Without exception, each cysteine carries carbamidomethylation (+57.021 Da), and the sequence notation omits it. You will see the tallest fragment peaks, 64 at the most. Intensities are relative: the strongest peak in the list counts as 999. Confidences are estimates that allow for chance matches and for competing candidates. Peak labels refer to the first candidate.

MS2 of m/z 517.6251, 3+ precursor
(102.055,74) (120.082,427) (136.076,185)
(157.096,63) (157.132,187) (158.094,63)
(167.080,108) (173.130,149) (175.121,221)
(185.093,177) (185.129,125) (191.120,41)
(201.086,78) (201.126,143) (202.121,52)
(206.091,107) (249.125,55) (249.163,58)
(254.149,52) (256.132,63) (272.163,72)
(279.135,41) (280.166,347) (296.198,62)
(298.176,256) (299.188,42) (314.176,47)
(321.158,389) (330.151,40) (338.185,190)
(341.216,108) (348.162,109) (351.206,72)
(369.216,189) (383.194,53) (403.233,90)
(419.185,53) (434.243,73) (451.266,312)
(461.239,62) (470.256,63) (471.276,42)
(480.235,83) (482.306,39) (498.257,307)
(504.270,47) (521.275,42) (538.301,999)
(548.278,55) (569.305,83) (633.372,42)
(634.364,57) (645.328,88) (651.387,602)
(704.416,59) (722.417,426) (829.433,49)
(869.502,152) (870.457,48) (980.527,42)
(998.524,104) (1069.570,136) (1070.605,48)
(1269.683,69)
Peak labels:
y1: 175.121
y2: 338.185
y3: 451.266
y4: 538.301
y5: 651.387
y6: 722.417
y7: 869.502
y8: 998.524
y9: 1069.570
y11: 1269.683
b2: 185.129
b4: 369.216
b5: 482.306
b8: 829.433
y1-NH3: 158.094
y2-NH3: 321.158
y3-NH3: 434.243
y4-NH3: 521.275
y5-H2O: 633.372
y5-NH3: 634.364
y6-H2O: 704.416
y8-H2O: 980.527
b4-H2O: 351.206
a2: 157.132
internal-SL-CO: 173.130
internal-PS: 185.093
internal-AE: 201.086
internal-SL: 201.126
internal-SLA-H2O: 254.149
internal-APS: 256.132
internal-SLA: 272.163
internal-PSL-H2O: 280.166
internal-PSL: 298.176
internal-LAEF: 461.239
internal-PSLAE: 498.257
internal-PSLAEF: 645.328
immonium E: 102.055
immonium F: 120.082
immonium Y: 136.076
Candidate: IAPSLAEFALSLYR
Posterior probability: 0.99
Formula: C73H115N17O20; Monoisotopic mass: 1549.8504 Da; Precursor error: +2.0 ppm; Cleavages seen: 12 of 13; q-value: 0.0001; Measured neutral mass: 1549.853 Da

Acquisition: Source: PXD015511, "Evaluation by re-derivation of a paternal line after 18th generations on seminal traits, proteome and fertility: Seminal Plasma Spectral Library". Organism of origin: Oryctolagus cuniculus. Proteins were subjected to digestion with trypsin. Run on TripleTOF 5600.